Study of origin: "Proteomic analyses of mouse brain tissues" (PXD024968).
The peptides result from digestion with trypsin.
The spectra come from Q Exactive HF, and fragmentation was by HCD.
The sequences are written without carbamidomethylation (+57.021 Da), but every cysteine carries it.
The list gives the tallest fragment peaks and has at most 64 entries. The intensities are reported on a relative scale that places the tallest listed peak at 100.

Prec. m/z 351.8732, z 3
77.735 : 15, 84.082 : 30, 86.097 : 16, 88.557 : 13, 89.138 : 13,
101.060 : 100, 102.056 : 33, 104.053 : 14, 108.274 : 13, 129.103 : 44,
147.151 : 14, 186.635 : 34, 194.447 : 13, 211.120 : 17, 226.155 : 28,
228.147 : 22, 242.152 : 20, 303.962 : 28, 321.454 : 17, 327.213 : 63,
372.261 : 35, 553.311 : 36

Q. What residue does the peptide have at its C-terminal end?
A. K = lysine.

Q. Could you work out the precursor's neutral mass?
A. Using (m/z − 1.00728) × 3, the mass is 1052.598 Da.

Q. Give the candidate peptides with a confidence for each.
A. ARVPEEPKK (very strong)

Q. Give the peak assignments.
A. imm(K-NH3) 84.082, imm(E) 102.056, y1-H2O+ 129.103, y3++ 186.635, b2-NH3+ 211.120, b2+ 228.147, y4-H2O++ 242.152, b3+ 327.213, y3+ 372.261, b5+ 553.311

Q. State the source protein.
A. Titin (Ttn, A2ASS6), residues 10535 to 10543.